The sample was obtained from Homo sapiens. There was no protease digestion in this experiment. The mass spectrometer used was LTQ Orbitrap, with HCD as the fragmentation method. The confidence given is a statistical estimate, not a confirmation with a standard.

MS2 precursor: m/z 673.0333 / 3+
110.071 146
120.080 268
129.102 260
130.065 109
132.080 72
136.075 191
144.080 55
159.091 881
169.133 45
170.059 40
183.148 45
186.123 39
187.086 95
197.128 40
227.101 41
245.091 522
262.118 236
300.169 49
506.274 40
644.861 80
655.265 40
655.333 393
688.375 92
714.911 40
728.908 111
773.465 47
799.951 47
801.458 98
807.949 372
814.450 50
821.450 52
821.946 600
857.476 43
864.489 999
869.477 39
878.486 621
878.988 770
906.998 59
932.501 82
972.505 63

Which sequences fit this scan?
VPRTYAIMISRPAWLWG
Certainty: 99%

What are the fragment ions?
159.091: imm. W, 878.988: b15++ isotope, 878.486: b15++, 821.946: b14++, 262.118: y2+, 136.075: imm. Y, 728.908: b13++, 801.458: b7+, 688.375: b6+, 932.501: b8+, 644.861: b11++, 972.505: y8+, 300.169: b5-H2O++, 773.465: a7+, 169.133: a2+, 197.128: b2+, 869.477: b15-H2O++

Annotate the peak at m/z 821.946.
For m/z 821.946, the assignment is b14++: the first 14 residues (VPRTYAIMISRPAW), charge 2+.

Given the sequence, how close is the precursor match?
Expected m/z 673.0329; deviation +0.7 ppm.